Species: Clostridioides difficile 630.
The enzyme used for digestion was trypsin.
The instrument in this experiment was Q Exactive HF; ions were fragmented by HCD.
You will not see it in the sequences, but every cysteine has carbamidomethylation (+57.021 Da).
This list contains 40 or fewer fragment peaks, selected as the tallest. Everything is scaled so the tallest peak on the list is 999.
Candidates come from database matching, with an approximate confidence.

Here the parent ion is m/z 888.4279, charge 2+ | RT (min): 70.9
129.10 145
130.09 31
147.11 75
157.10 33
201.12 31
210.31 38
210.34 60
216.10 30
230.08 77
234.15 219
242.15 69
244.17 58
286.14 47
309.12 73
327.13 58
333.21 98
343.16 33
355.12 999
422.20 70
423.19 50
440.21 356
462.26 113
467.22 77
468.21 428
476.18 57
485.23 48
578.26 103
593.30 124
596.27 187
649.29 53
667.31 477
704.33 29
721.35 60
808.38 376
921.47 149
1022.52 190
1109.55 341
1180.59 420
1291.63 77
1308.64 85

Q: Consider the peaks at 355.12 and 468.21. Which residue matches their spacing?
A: A difference of 113.09 is observed; it matches leucine or isoleucine (L/I), residue mass 113.08.

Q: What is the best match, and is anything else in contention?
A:
#1 [Gln->pyro-Glu]-QGADLQASTISQMEVSK (0.99)

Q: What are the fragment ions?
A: y1 +K = 147.11; y2 +S = 234.15; y3 +V = 333.21; y4 +E = 462.26; y5 +M = 593.30; y6 +Q = 721.35; y7 +S = 808.38; y8 +I = 921.47; y9 +T = 1022.52; y10 +S = 1109.55; y11 +A = 1180.59; y12 +Q = 1308.64; b4 = 355.12; b5 +L = 468.21; b6 +Q = 596.27; b7 +A = 667.31; y1-H2O = 129.10; y1-NH3 = 130.09; y6-NH3 = 704.33; y12-NH3 = 1291.63; b6-H2O = 578.26; b7-H2O = 649.29; a4 = 327.13; a5 = 440.21; int. IS = 201.12; int. SQ = 216.10; int. LQ = 242.15; int. SQME = 476.18

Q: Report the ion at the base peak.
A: m/z 355.12 is labelled b4, which refers to the first 4 residues (QGAD), charge 1+.

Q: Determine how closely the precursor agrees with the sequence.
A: Theoretical m/z = 888.4276, thus error = +0.3 ppm.

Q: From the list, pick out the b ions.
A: b4, b5, b6 and b7.